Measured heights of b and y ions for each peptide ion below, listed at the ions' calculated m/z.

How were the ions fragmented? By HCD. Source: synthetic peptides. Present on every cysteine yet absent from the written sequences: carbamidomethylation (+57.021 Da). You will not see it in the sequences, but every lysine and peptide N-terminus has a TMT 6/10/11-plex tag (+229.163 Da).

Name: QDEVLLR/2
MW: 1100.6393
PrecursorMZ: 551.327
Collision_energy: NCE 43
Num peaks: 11
175.12 100 y1
288.20 8 y2
358.23 14 b1
401.29 6 y3
473.26 33 b2
500.36 14 y4
602.30 59 b3
629.40 23 y5
701.37 40 b4
744.43 6 y6
814.45 15 b5

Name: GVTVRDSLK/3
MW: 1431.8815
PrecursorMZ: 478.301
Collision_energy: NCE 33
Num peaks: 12
371.74 27 b5^2
376.28 100 y1
386.26 15 b2
429.26 47 b6^2
472.77 15 b7^2
487.31 40 b3
489.36 36 y2
524.32 9 y7^2
529.31 11 b8^2
576.39 47 y3
586.38 24 b4
691.42 32 y4

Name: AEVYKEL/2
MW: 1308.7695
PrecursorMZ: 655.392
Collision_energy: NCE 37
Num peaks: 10
301.21 44 b1
430.25 100 b2
525.32 53 b5^2
529.32 71 b3
589.84 82 b6^2
618.40 43 y3
692.38 51 b4
781.47 57 y4
880.53 45 y5
1009.58 34 y6

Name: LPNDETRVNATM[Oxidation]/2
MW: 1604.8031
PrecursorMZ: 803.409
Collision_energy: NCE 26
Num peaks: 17
166.05 4 y1
267.10 4 y2
338.14 2 y3
343.25 100 b1
452.18 1 y4
528.29 4 b7^2
554.35 2 b3
577.82 3 b8^2
632.29 9 y11^2
669.38 39 b4
720.89 19 b11^2
798.42 20 b5
808.40 15 y7
937.44 20 y8
1166.51 2 y10
1263.56 71 y11
1440.76 2 b11

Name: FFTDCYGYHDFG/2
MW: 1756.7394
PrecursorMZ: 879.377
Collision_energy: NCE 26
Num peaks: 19
377.24 3 b1
475.19 19 y4
524.31 2 b2
625.35 2 b3
638.26 3 y5
695.28 4 y6
710.81 28 b9^2
740.38 14 b4
768.33 100 b10^2
841.86 39 b11^2
858.34 2 y7
900.41 7 b5
1018.37 7 y8
1063.48 8 b6
1120.50 22 b7
1133.40 1 y9
1283.56 43 b8
1381.52 3 y11
1420.62 1 b9

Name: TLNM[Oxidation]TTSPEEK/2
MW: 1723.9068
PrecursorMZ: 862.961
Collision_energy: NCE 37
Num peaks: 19
331.22 60 b1
376.28 52 y1
444.30 36 b2
505.32 35 y2
558.34 47 b3
634.36 4 y3
705.38 5 b4
731.41 100 y4
806.43 5 b5
818.45 45 y5
907.48 5 b6
919.49 52 y6
994.51 6 b7
1020.54 25 y7
1167.58 2 y8
1220.60 2 b9
1281.62 2 y9
1349.65 2 b10
1394.70 2 y10

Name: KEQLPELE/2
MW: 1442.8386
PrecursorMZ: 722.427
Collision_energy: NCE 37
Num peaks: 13
148.06 13 y1
261.14 19 y2
479.31 79 b4^2
487.24 21 y4
527.84 22 b5^2
587.43 13 b1
592.36 100 b6^2
600.32 1 y5
648.90 15 b7^2
716.47 21 b2
844.53 47 b3
957.61 22 b4
1183.71 3 b6

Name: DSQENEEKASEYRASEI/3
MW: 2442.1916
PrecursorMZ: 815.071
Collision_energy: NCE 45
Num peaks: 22
132.10 9 y1
345.20 100 b1
348.18 1 y3
432.23 37 b2
560.29 40 b3
575.31 6 y5
689.33 30 b4
691.88 2 y10^2
709.86 14 b8^2
738.38 27 y6
745.38 8 b9^2
756.40 3 y11^2
788.90 7 b10^2
803.37 18 b5
853.42 9 b11^2
867.42 3 y7
932.42 14 b6
934.95 3 b12^2
954.45 8 y8
1025.49 9 y9
1050.01 2 y16^2
1061.46 14 b7

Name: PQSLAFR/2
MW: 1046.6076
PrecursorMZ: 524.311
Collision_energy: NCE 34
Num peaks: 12
175.12 94 y1
322.19 8 y2
327.22 2 b1
393.22 8 y3
455.28 17 b2
506.31 10 y4
542.31 60 b3
593.34 18 y5
655.40 63 b4
721.40 12 y6
726.43 100 b5
873.50 40 b6

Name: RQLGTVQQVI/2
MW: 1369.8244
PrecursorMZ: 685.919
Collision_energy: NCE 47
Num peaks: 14
132.10 37 y1
231.17 20 y2
386.27 68 b1
393.25 99 b5^2
442.78 48 b6^2
506.81 100 b7^2
514.33 13 b2
570.84 18 b8^2
627.41 8 b3
684.44 19 b4
785.48 54 b5
884.55 41 b6
1012.61 29 b7
1140.67 4 b8